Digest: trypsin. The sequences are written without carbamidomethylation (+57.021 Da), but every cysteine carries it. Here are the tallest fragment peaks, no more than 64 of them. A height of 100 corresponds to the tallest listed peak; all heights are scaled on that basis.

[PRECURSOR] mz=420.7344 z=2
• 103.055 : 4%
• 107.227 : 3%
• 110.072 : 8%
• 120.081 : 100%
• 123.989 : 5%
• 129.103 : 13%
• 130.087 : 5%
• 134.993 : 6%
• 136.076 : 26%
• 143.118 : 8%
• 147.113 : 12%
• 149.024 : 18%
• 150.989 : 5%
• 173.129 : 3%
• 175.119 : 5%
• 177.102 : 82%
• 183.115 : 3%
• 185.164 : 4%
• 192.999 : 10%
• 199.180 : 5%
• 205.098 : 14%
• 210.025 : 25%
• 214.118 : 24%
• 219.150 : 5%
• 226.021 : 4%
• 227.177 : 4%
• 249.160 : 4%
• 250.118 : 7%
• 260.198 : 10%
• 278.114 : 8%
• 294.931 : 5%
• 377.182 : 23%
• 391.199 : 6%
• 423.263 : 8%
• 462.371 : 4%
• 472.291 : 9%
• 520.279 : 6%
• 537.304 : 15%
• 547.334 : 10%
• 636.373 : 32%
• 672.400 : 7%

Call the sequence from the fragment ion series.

The 2+ precursor ion, m/z 420.7344, has neutral mass 839.454 Da.

y ions, from the C-terminus, starting at water plus a proton (19.018):
y1 147.113: +128.095 = K
y2 260.198: +113.085 = L/I
y3 423.263: +163.065 = Y
y4 537.304: +114.041 = N
y5 636.373: +99.069 = V
Between the last y ion and the whole peptide (MH+): 204.09 = a mass that would fit F + G

Partial sequence: <204.09>VNYLK. L stands for leucine or isoleucine, which have the same mass.

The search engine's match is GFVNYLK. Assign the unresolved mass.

The gap of 204.09 is GF, calculated 204.090.
The whole peptide comes to 839.454 Da, against 839.454 measured.

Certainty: fairly high
What each peak is:
120.08 → imm F
129.10 → y_1-H2O
130.09 → y_1-NH3
136.08 → imm Y
147.11 → y_1
177.10 → a_2
205.10 → b_2
214.12 → internal VN
250.12 → internal NY-CO
260.20 → y_2
278.11 → internal NY
377.18 → internal VNY
391.20 → internal NYL
423.26 → y_3
520.28 → y_4-NH3
537.30 → y_4
636.37 → y_5